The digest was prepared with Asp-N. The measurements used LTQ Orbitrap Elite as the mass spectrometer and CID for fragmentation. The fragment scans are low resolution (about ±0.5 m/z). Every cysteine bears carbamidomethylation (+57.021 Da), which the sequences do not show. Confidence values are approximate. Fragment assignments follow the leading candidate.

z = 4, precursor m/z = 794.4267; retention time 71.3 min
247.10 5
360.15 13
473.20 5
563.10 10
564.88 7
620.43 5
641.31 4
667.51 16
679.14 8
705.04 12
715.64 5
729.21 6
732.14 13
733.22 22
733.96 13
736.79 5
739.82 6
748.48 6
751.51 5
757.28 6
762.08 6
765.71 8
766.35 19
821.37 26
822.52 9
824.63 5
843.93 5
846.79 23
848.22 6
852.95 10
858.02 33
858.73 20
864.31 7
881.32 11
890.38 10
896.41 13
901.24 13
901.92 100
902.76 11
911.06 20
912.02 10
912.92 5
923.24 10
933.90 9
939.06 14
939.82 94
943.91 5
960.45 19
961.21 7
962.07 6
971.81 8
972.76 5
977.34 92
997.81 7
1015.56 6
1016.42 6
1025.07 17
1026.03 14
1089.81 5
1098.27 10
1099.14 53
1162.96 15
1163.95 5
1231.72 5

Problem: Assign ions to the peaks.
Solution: 864.31 y7, 667.51 y11 2+, 732.14 y12 2+ +E, 846.79 y14 2+ +TK, 564.88 y14 3+, 911.06 y15 2+ +E, 960.45 y16 2+ +V, 1025.07 y17 2+ +E, 1162.96 y19 2+ +KF, 821.37 y20 3+ +H, 247.10 b2 +DM, 360.15 b3 +L, 473.20 b4 +I, 858.02 y21-H2O 3+, 901.92 y22 3+ or y15-H2O 2+

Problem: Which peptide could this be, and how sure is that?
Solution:
* DMLILQHKFEVETKEGKRQTRTCTLL [near certain]

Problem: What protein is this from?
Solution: Saccharopine dehydrogenase [NADP(+), L-glutamate-forming] (lys9, O59711), residues 358 to 383.

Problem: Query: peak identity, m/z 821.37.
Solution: m/z 821.37 corresponds to y20 3+, i.e. the last 20 residues (HKFEVETKEGKRQTRTCTLL), charge 3+.

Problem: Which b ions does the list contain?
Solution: b2, b3 and b4.

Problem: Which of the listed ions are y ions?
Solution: y7, y11, y12, y14, y15, y16, y17, y19 and y20.